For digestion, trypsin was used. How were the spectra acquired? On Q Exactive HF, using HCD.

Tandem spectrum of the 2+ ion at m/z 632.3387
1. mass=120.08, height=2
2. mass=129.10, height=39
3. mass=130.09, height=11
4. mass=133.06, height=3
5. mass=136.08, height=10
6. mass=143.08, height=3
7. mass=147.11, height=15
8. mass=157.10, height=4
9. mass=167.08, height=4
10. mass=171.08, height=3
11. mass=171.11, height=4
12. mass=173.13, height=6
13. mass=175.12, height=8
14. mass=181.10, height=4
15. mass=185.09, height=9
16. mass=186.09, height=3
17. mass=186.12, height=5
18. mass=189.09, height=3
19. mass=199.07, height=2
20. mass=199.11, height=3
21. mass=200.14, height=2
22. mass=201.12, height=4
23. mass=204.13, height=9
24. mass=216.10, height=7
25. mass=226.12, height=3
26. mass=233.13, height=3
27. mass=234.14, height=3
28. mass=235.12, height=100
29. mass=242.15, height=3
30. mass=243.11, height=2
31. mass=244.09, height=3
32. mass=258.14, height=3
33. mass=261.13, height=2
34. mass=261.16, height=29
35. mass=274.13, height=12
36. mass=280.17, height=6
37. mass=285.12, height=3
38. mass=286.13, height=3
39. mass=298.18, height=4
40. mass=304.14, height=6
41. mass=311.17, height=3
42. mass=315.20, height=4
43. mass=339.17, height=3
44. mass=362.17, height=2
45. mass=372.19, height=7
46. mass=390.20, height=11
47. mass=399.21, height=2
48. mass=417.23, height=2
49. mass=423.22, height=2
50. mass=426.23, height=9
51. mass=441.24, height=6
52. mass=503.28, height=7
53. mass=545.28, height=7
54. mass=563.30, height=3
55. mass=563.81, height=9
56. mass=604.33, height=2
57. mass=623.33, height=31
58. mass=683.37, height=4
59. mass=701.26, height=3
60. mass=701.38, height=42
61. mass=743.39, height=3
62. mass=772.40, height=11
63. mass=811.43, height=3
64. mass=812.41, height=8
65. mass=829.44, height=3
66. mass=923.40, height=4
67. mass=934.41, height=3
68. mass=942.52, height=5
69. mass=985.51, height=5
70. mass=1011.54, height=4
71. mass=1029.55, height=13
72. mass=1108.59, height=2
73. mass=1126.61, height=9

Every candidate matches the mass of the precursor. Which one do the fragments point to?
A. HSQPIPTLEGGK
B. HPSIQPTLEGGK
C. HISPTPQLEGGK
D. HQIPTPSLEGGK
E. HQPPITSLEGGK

Option B: HPSIQPTLEGGK.

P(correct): 99%
Fragment matches: 129.10 = y1-H2O, 130.09 = y1-NH3, 147.11 = y1, 157.10 = int(PS-CO), 167.08 = int(PS-H2O), 171.11 = int(PT-CO), 173.13 = int(SI-CO), 181.10 = int(PT-H2O), 185.09 = int(PS), 186.12 = y2-H2O, 199.11 = int(PT), 201.12 = int(SI), 204.13 = y2, 226.12 = int(QP), 235.12 = b2, 242.15 = int(IQ), 244.09 = int(EGG), 261.16 = y3, 280.17 = int(PSI-H2O), 298.18 = int(PSI), 304.14 = b3-H2O, 372.19 = y4-H2O, 390.20 = y4, 417.23 = b4-H2O, 426.23 = int(PSIQ), 441.24 = int(PTLE), 503.28 = y5, 545.28 = b5-H2O, 563.30 = b5, 563.81 = y11^2+, 604.33 = y6, 623.33 = parent-H2O^2+, 683.37 = y7-H2O, 701.38 = y7, 743.39 = b7-H2O, 811.43 = y8-H2O, 812.41 = y8-NH3, 829.44 = y8, 942.52 = y9, 985.51 = b9-H2O, 1011.54 = y10-H2O, 1029.55 = y10, 1108.59 = y11-H2O, 1126.61 = y11